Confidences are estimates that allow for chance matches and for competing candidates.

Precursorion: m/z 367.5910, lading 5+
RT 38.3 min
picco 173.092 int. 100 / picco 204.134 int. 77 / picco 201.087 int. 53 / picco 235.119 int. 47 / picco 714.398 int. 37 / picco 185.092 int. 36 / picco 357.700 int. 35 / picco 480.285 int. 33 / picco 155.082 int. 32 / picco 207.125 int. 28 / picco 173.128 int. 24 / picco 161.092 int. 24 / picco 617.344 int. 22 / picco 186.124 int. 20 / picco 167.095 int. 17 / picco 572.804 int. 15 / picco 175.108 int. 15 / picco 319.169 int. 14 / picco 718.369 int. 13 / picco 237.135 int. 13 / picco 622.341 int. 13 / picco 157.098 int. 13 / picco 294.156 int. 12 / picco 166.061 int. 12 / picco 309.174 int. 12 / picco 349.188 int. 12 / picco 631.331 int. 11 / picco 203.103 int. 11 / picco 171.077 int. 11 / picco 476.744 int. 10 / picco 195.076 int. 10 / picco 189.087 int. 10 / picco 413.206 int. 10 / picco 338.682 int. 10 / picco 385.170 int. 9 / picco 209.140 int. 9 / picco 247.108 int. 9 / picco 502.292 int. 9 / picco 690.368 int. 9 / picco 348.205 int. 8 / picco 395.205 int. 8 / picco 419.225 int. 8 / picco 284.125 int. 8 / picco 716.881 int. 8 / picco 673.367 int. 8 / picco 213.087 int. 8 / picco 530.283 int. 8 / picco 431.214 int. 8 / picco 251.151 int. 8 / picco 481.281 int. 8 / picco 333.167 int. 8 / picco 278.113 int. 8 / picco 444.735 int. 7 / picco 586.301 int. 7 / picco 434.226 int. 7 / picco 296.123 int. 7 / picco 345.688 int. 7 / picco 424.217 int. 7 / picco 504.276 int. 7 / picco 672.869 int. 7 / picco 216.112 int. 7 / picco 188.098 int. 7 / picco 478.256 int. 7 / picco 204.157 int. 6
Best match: AETTSTVHVH[Carbamidomethyl]PHLYGK, 0.60 / AETTSTVH[Carbamidomethyl]VHPHLYGK, 0.10
Annotation, taking the likeliest candidate:
int. TS-CO: 161.092
int. TS-H2O: 171.077
a2: 173.092
int. TT-CO: 175.108
int. TT-H2O: 185.092
y2-H2O: 186.124
int. TS: 189.087
b2: 201.087
int. TT: 203.103
y2: 204.134
int. PH-CO: 207.125
int. VH-CO: 209.140
int. PH: 235.119
int. VH: 237.135
int. HL: 251.151
b3-H2O: 284.125
int. VH[Carbamidomethyl]: 294.156
y5²⁺: 309.174
int. PHL: 348.205
y6-NH3²⁺: 349.188
y6²⁺: 357.700
b4-H2O: 385.170
int. HVH[Carbamidomethyl]: 431.214
y4: 480.285
y8²⁺: 504.276
int. VHVH[Carbamidomethyl]: 530.283
y9²⁺: 572.804
y5: 617.344
y10²⁺: 622.341
y11²⁺: 672.869
y11²⁺ M+1: 673.367
y6: 714.398

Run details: The material is from Bombyx mori. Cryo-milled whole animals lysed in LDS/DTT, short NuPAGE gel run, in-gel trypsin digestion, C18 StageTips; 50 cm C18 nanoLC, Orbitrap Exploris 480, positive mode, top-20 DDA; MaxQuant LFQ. Sample conditions: material: whole animal; time: egg, freshly laid (white); stage: egg. The protein sample was treated with trypsin for digestion. Setup: Orbitrap Exploris 480, HCD.